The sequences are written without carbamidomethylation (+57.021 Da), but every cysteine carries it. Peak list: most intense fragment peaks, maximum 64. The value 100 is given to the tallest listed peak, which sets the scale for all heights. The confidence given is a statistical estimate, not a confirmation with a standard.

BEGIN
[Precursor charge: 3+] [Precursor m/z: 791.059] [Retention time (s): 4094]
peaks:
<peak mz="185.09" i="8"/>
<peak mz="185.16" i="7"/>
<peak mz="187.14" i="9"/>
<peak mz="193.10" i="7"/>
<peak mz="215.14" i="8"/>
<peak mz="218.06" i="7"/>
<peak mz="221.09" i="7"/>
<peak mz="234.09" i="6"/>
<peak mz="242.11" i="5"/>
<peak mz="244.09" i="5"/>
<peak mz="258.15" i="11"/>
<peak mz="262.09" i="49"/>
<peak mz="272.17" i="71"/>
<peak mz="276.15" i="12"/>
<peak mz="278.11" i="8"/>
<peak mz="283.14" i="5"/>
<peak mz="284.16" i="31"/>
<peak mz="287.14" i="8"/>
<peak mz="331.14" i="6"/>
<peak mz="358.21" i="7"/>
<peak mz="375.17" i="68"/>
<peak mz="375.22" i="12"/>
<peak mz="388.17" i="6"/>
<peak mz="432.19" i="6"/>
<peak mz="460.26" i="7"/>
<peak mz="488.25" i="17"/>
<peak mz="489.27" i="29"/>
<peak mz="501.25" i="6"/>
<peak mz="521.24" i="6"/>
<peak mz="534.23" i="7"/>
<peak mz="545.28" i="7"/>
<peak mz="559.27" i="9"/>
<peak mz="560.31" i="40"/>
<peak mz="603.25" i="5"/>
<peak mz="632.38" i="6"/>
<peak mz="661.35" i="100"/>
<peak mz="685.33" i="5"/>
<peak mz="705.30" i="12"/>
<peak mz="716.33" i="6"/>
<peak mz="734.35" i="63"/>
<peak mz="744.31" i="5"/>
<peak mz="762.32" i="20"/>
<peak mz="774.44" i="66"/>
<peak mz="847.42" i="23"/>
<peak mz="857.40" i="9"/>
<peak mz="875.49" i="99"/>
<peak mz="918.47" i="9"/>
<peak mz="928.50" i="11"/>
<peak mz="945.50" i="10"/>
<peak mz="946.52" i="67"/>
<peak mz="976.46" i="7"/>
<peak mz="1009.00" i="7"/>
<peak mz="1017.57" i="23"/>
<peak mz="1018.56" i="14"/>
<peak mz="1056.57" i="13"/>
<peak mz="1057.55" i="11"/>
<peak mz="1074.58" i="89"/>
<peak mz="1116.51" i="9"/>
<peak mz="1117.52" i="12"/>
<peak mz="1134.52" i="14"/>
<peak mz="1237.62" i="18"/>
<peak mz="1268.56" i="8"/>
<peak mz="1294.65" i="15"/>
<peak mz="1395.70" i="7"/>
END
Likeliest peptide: TCLLGCGITTGYGAATITANVEK (prob. 99%)
Molecular formula: C100H167N27O35S2
Monoisotopic mass: 2370.1559 Da
Explained intensity: 74%
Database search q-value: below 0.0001
Precursor neutral mass: 2370.155 Da
Peak assignments: IT-CO internal at 187.14, GY-CO internal at 193.10, IT internal at 215.14, GC internal at 218.06, GY internal at 221.09, a_2 at 234.09, y_2-H2O at 258.15, b_2 at 262.09, y_2 at 276.15, GYG internal at 278.11, TAN internal at 287.14, LGC internal at 331.14, b_3 at 375.17, y_3 at 375.22, LGCG internal at 388.17, CGIT internal at 432.19, a_4 at 460.26, b_4 at 488.25, y_4 at 489.27, b_5 at 545.28, y_5 at 560.31, y_6 at 661.35, b_6 at 705.30, b_7-H2O at 744.31, b_7 at 762.32, y_7 at 774.44, b_8-H2O at 857.40, y_8 at 875.49, y_9-H2O at 928.50, y_9 at 946.52, b_9 at 976.46, y_10 at 1017.57, y_11-H2O at 1056.57, y_11-NH3 at 1057.55, y_11 at 1074.58, b_11-H2O at 1116.51, b_11-H2O+i at 1117.52, b_11 at 1134.52, y_12 at 1237.62, y_13 at 1294.65, y_14 at 1395.70

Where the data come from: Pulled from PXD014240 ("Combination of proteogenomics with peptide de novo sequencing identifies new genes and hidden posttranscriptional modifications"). Derived from Sordaria macrospora. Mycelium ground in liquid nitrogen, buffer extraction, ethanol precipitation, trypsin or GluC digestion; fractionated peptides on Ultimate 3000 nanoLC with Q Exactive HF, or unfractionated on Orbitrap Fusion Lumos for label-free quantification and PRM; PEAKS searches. The sample: strain: R19027 (wild type); genotype: wild type; genome: PRJNA391581; material: mycelium; time: 7 days; medium: BMM liquid medium; method: trypsin digestion, pH 8. Protease used: trypsin.